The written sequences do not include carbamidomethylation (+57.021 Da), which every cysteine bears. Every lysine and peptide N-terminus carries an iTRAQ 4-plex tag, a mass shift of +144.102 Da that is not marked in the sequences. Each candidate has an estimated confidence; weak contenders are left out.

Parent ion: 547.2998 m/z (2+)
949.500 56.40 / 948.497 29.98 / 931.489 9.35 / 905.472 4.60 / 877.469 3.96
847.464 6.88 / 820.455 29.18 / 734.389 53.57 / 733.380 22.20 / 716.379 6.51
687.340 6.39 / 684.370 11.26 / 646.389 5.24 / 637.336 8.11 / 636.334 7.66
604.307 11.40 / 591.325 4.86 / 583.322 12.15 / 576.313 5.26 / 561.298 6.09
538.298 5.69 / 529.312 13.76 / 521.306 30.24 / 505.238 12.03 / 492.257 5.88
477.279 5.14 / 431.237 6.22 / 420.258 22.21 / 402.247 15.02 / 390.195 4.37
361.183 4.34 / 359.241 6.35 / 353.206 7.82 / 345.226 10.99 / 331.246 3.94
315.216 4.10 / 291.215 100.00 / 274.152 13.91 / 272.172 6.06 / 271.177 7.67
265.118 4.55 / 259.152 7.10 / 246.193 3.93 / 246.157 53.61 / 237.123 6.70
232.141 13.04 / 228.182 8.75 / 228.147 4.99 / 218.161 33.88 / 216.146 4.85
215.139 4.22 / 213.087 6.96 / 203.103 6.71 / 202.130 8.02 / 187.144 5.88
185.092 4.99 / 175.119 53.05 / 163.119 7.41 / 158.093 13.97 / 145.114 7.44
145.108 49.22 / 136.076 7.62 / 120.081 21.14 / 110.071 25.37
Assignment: ESSGVTTLR, probability 99%
Modifications: only the fixed ones; Calculated mass: 1092.5897 Da; Precursor mass error: -4.2 ppm; Matched intensity: 29%; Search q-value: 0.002; Observed mass: 1092.585 Da; Residues the ladder does not order: T6-L8
Peak assignments: 175.119 = y1 +R; 646.389 = y6; 820.455 = y8 +SS; 274.152 = b1 +E; 361.183 = b2 +S; 505.238 = b4 +SG; 604.307 = b5 +V; 158.093 = y1-NH3; 271.177 = y2-NH3; 687.340 = b6-H2O; 246.157 = a1; 576.313 = a5; 538.298 = prec-H2O 2+; 145.108 = cleaved tag

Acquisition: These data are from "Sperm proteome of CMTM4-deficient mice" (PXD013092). The sample was sourced from Mus musculus. Sample conditions: material: sperm; itraq mix: Cmtm4 knockout and wild type. The proteins underwent trypsin digestion. Instrument: Q Exactive.